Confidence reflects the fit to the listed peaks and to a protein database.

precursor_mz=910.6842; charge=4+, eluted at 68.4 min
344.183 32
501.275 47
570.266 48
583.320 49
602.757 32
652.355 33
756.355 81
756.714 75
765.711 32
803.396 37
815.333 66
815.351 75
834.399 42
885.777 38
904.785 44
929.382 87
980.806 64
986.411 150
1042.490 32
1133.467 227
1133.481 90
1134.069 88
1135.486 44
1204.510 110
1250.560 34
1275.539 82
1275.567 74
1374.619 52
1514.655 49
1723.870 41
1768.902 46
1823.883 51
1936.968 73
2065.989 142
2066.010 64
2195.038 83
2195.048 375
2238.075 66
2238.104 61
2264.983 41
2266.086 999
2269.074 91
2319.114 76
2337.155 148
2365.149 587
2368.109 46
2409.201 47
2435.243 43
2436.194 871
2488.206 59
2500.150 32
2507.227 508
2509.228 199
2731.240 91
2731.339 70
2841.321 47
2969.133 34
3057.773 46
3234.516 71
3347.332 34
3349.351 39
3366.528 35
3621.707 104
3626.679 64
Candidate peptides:
1. AVWKEEDLKDHWESAIQEAVAAFGNGGMYMEK [0.90]
Modifications: none; Chemical formula: C162H239N41O51S2; Calculated mass: 3638.6810 Da; Precursor error: +7.3 ppm; Intensity explained: 57%; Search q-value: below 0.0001; Protein's organism: Chryseobacterium nematophagum; Observed mass: 3638.708 Da
Fragment matches: 570.266 y4, 815.351 y7, 929.382 y8, 986.411 y9, 1133.481 y10, 1204.510 y11, 602.757 y11++, 1275.539 y12, 1374.619 y13, 2065.989 b17, 2195.038 b18, 2266.086 b19, 2365.149 b20, 2436.194 b21, 2507.227 b22, 2238.075 a19, 2337.155 a20

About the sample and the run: The sample material stems from Chryseobacterium nematophagum. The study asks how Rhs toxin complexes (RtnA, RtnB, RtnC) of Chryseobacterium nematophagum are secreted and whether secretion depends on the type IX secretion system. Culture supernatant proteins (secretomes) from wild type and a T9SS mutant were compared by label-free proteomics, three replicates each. Experimental condition: material: culture supernatant (secreted proteins); time: overnight culture; extract: TCA precipitation. Proteolysis: trypsin. Acquired on timsTOF HT.